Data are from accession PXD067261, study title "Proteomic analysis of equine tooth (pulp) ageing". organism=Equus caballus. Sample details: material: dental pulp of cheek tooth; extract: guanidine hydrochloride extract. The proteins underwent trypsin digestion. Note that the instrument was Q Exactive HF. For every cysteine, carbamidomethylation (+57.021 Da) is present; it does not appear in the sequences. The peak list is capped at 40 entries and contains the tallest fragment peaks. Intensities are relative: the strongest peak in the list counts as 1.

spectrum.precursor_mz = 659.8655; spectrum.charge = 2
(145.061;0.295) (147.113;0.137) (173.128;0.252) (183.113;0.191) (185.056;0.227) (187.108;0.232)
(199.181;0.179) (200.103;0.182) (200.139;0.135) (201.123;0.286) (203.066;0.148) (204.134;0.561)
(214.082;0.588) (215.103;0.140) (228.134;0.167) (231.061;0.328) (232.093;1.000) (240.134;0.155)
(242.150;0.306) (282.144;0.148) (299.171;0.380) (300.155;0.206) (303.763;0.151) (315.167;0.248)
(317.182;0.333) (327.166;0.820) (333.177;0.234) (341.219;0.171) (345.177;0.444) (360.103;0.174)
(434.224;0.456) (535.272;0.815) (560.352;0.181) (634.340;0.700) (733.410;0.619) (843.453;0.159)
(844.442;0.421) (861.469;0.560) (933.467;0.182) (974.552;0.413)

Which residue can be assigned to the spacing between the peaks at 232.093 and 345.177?
The residue mass of leucine or isoleucine (L/I) is 113.084, which matches the gap of 113.084.

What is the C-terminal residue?
Residue: lysine (K).

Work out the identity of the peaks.
147.113 -> y1 +K, 204.134 -> y2 +G, 333.177 -> y3 +E, 434.224 -> y4 +T, 535.272 -> y5 +T, 634.340 -> y6 +V, 733.410 -> y7 +V, 861.469 -> y8 +Q, 974.552 -> y9 +I, 145.061 -> b2 +SG, 232.093 -> b3 +S, 345.177 -> b4 +L, 187.108 -> y2-NH3, 315.167 -> y3-H2O, 843.453 -> y8-H2O, 844.442 -> y8-NH3, 214.082 -> b3-H2O, 327.166 -> b4-H2O, 317.182 -> a4, 173.128 -> int. SL-CO, 183.113 -> int. SL-H2O, 200.139 -> int. QV-CO, 201.123 -> int. SL, 228.134 -> int. QV, 242.150 -> int. IQ, 341.219 -> int. IQV

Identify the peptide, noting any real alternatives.
SGSLIQVVTTEGK (very high)

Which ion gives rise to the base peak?
That's b3 at m/z 232.093, in other words the first 3 residues (SGS), charge 1+.

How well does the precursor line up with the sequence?
A theoretical m/z of 659.8643 puts the error at +1.9 ppm.

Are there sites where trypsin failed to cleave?
The peptide contains none.

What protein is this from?
Dihydropteridine reductase (QDPR, A0A9L0RIL5), residues 205 to 217.